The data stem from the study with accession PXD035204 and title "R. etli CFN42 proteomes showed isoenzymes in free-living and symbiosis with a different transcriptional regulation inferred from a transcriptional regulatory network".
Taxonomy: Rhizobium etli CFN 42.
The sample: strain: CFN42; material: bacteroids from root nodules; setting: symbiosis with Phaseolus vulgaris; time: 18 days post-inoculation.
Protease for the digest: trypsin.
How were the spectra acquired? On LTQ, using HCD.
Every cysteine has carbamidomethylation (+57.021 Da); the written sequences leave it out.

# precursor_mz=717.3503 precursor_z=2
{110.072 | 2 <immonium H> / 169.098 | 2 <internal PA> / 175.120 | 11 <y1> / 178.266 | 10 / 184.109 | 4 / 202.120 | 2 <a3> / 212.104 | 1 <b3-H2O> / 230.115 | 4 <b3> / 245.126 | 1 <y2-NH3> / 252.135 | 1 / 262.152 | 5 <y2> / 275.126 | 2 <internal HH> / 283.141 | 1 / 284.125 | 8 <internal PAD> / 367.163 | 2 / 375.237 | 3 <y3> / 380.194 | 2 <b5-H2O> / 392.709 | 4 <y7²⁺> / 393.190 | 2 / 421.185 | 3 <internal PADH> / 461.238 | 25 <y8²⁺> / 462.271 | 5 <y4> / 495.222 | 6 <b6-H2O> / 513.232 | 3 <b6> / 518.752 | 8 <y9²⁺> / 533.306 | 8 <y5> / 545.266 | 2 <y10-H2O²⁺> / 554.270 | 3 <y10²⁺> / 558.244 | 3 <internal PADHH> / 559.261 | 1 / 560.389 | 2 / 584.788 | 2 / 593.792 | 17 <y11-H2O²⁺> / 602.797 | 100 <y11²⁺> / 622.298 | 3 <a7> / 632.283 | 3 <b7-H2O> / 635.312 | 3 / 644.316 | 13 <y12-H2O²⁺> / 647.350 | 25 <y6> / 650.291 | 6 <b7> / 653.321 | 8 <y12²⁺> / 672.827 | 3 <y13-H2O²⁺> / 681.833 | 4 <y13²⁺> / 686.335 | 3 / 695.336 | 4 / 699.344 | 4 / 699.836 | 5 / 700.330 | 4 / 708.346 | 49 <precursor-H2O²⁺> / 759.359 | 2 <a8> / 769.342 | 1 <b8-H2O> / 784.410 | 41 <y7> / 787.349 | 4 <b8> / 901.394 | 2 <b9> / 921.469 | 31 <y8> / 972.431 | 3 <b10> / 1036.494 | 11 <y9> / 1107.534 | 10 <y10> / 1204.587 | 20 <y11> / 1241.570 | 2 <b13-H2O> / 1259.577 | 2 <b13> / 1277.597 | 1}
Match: AGTPADHHNASLSR [secure, 99%]
Chemical formula: C58H92N22O21 | Monoisotopic mass: 1432.6807 Da | Matched intensity: 91% | Bonds covered: 13 of 13 | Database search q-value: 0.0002 | Protein match: Probable 3-oxoadipate enol-lactone hydrolase/4-carboxymuconolactone decarboxylase protein (RHE_PF00194, Q2JZA1) | Protein's organism: Rhizobium etli | Measured neutral mass: 1432.686 Da | Order taken from the database: none